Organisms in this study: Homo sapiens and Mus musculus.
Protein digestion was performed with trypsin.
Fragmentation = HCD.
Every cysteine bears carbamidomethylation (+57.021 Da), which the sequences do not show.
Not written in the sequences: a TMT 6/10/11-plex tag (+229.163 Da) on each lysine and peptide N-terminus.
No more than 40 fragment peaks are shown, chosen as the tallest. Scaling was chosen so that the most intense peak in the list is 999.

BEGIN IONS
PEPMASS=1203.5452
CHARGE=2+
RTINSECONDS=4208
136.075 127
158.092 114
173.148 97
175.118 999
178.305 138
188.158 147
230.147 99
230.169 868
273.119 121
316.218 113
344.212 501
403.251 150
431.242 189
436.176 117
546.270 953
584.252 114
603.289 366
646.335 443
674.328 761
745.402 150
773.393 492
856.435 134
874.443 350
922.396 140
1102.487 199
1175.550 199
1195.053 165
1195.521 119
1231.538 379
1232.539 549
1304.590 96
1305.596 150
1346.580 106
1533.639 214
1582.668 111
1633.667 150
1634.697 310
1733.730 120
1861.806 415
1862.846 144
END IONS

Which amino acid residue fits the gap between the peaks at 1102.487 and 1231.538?
The match is glutamate (E): gap 129.051, residue mass 129.043.

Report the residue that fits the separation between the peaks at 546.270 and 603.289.
The distance between the peaks is 57.019, which fits the residue mass of glycine (G), 57.021.

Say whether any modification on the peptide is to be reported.
Negative.

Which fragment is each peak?
175.118 -> y1+; 584.252 -> y4+; 1102.487 -> y8+; 1231.538 -> y9+; 344.212 -> b1+; 431.242 -> b2+; 546.270 -> b3+; 603.289 -> b4+; 674.328 -> b5+; 773.393 -> b6+; 874.443 -> b7+; 1175.550 -> b9+; 1304.590 -> b10+; 158.092 -> y1-NH3+; 273.119 -> y2-NH3+; 436.176 -> y3-NH3+; 922.396 -> y7-NH3+; 856.435 -> b7-H2O+; 316.218 -> a1+; 403.251 -> a2+; 646.335 -> a5+; 745.402 -> a6+; 136.075 -> immonium Y; 230.169 -> cleaved tag; 1232.539 -> y9+ iso1; 1305.596 -> b10+ iso1

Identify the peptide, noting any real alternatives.
NSDGAVTWDEYNIQMYDR - 99%